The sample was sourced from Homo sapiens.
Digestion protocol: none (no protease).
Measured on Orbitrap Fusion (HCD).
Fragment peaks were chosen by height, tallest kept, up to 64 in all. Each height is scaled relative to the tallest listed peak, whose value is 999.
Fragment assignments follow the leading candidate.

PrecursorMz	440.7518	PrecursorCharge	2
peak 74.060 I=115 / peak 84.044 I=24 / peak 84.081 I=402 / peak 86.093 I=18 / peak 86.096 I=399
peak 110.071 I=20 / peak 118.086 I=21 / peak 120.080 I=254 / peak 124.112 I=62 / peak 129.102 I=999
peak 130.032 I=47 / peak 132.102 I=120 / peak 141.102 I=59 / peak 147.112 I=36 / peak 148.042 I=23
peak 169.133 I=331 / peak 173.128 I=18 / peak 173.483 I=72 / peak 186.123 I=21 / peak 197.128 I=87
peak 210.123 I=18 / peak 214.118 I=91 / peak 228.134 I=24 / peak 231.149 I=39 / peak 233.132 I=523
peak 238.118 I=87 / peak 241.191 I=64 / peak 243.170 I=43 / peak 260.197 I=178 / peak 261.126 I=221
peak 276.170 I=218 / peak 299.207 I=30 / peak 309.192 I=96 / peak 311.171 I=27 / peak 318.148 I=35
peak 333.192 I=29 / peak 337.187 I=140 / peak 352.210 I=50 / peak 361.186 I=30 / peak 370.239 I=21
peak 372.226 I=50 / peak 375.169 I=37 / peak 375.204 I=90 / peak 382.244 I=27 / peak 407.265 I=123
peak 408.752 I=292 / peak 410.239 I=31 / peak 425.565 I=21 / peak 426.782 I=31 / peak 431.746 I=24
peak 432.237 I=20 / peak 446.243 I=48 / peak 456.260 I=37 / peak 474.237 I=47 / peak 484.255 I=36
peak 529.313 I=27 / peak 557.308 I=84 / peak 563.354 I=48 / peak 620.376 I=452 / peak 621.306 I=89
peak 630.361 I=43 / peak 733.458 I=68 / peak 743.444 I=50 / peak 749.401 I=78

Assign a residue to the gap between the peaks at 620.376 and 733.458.
The spacing comes out at 113.082. That corresponds to leucine or isoleucine (L/I), residue mass 113.084.

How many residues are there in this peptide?
8 amino acid residues.

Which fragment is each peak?
84.081 = imm K-NH3 | 86.096 = imm L/I | 120.080 = imm F | 132.102 = y1+ | 197.128 = b2-CH4SO+ | 214.118 = int(GGV) | 228.134 = int(LGG) | 233.132 = a2+ | 243.170 = y2-NH3+ | 260.197 = y2+ | 261.126 = b2+ | 276.170 = int(FK) | 311.171 = b4-CH4SO+ | 318.148 = b3+ | 361.186 = int(GGVF) | 375.169 = b4+ | 375.204 = b7++ | 407.265 = y3+ | 408.752 = p-CH4SO++ | 410.239 = b5-CH4SO+ | 431.746 = p-H2O++ | 432.237 = p-NH3++ | 446.243 = a5+ | 474.237 = b5+ | 557.308 = b6-CH4SO+ | 563.354 = y5+ | 620.376 = y6+ | 621.306 = b6+ | 733.458 = y7+ | 749.401 = b7+

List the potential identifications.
{"M(+15.99)LGGVFKI": "near certain"}

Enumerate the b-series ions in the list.
b2, b3, b4, b5, b6 and b7.

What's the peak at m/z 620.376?
The ion at m/z 620.376 is y6+, corresponding to the last 6 residues (GGVFKI), charge 1+.

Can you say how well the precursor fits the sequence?
The calculated m/z equals 440.7517; accordingly, the error equals +0.3 ppm.

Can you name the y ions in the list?
y1, y2, y3, y5, y6 and y7.